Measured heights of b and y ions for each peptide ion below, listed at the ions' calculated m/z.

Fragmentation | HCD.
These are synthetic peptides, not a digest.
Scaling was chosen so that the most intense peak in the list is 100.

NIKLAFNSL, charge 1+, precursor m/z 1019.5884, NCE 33
469.313 | 100 "b4"
540.350 | 60 "b5"
228.134 | 53 "b2"
792.461 | 31 "y7"
356.229 | 25 "b3"
687.419 | 21 "b6"
888.494 | 7 "b8"
801.462 | 5 "b7"
664.366 | 4 "y6"
219.134 | 4 "y2"
480.245 | 3 "y4"
905.545 | 3 "y8"

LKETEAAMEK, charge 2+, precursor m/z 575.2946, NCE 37
908.403 | 100 "y8"
147.113 | 99 "y1"
779.360 | 46 "y7"
549.270 | 37 "y5"
518.753 | 33 "y9++"
276.155 | 31 "y2"
478.233 | 27 "y4"
242.186 | 23 "b2"
407.196 | 22 "y3"
678.313 | 18 "y6"

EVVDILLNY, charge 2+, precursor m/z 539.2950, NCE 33
182.081 | 100 "y1"
556.298 | 70 "b5"
443.214 | 48 "b4"
669.382 | 27 "b6"

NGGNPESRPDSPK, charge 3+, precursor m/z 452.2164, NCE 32
506.757 | 100 "y9++"
331.198 | 21 "y3"
620.799 | 19 "y12++"
393.709 | 16 "y7++"
244.166 | 15 "y2"
172.072 | 12 "b2"
563.778 | 12 "y10++"
458.230 | 10 "y8++"
786.410 | 10 "y7"
543.277 | 8 "y5"
1012.506 | 7 "y9"
592.289 | 6 "y11++"
229.093 | 5 "b3"
915.453 | 5 "y8"
147.113 | 4 "y1"
699.378 | 1 "y6"
343.136 | 1 "b4"
272.142 | 1 "y5++"
350.193 | 1 "y6++"

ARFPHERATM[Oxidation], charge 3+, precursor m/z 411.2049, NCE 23
533.781 | 100 "b9++"
623.282 | 98 "y5"
305.166 | 75 "b5++"
166.053 | 36 "y1"
494.239 | 20 "y4"
369.688 | 19 "b6++"
472.267 | 18 "b4"
483.257 | 15 "b8++"
447.738 | 14 "b7++"
760.341 | 11 "y6"
502.735 | 8 "y8++"
267.101 | 7 "y2"
429.200 | 7 "y7++"
228.146 | 5 "b2"
380.674 | 5 "y6++"

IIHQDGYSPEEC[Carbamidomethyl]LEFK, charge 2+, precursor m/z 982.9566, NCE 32
364.234 | 100 "b3"
869.872 | 72 "y14++"
294.181 | 67 "y2"
1051.476 | 56 "y8"
1138.509 | 37 "y9"
1473.620 | 33 "y12"
1358.593 | 31 "y11"
147.113 | 26 "y1"
696.339 | 25 "y5"
827.405 | 24 "b7"
914.437 | 20 "b8"
492.293 | 19 "b4"
536.308 | 17 "y4"
607.320 | 17 "b5"
1601.679 | 15 "y13"
1269.575 | 15 "b11"
825.381 | 14 "y6"
423.224 | 9 "y3"
664.341 | 7 "b6"
1140.532 | 7 "b10"
926.415 | 6 "y15++"

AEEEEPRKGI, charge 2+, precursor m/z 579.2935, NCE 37
570.372 | 100 "y5"
957.500 | 53 "y8"
201.087 | 47 "b2"
828.457 | 37 "y7"
699.415 | 26 "y6"
330.130 | 9 "b3"
479.254 | 8 "y8++"
543.775 | 5 "y9++"
317.218 | 5 "y3"
1086.543 | 4 "y9"
285.690 | 4 "y5++"
473.319 | 3 "y4"
459.172 | 3 "b4"
414.732 | 2 "y7++"
189.123 | 2 "y2"
350.211 | 2 "y6++"
132.102 | 1 "y1"
513.746 | 1 "b9++"
969.464 | 1 "b8"
841.369 | 1 "b7"
1026.485 | 1 "b9"

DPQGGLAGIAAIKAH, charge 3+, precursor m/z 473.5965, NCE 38
156.077 | 100 "y1"
227.114 | 76 "y2"
355.209 | 62 "y3"
610.367 | 37 "y6"
468.293 | 30 "y4"
539.330 | 30 "y5"
305.687 | 24 "y6++"
696.331 | 21 "b8"
270.169 | 17 "y5++"
213.087 | 17 "b2"
568.273 | 15 "b6"
455.188 | 14 "b5"
341.146 | 10 "b3"
426.259 | 8 "y9++"
234.650 | 8 "y4++"
780.473 | 7 "y8"
639.310 | 6 "b7"
398.167 | 5 "b4"
390.740 | 5 "y8++"
851.510 | 3 "y9"
362.229 | 3 "y7++"
809.415 | 2 "b9"
723.451 | 2 "y7"
539.822 | 1 "y12++"
880.452 | 1 "b10"

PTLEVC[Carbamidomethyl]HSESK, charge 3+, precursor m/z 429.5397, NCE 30
595.280 | 100 "y10++"
544.756 | 97 "y9++"
234.145 | 74 "y2"
975.420 | 65 "y8"
747.309 | 56 "y6"
488.214 | 50 "y8++"
846.377 | 48 "y7"
450.219 | 43 "y4"
199.108 | 41 "b2"
587.278 | 38 "y5"
441.234 | 27 "b4"
423.692 | 22 "y7++"
527.237 | 16 "b9++"
147.113 | 15 "y1"
462.716 | 13 "b8++"
570.753 | 12 "b10++"
374.158 | 11 "y6++"
540.303 | 11 "b5"
419.200 | 10 "b7++"
294.143 | 9 "y5++"

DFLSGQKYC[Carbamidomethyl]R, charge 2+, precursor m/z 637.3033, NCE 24
898.420 | 100 "y7"
506.256 | 99 "y8++"
579.790 | 89 "y9++"
263.103 | 65 "b2"
811.388 | 53 "y6"
449.714 | 50 "y7++"
376.187 | 30 "b3"
498.213 | 27 "y3"
626.308 | 25 "y4"
1011.504 | 23 "y8"
175.119 | 14 "y1"
463.219 | 13 "b4"
754.366 | 10 "y5"
406.198 | 5 "y6++"
939.457 | 4 "b8"
335.150 | 4 "y2"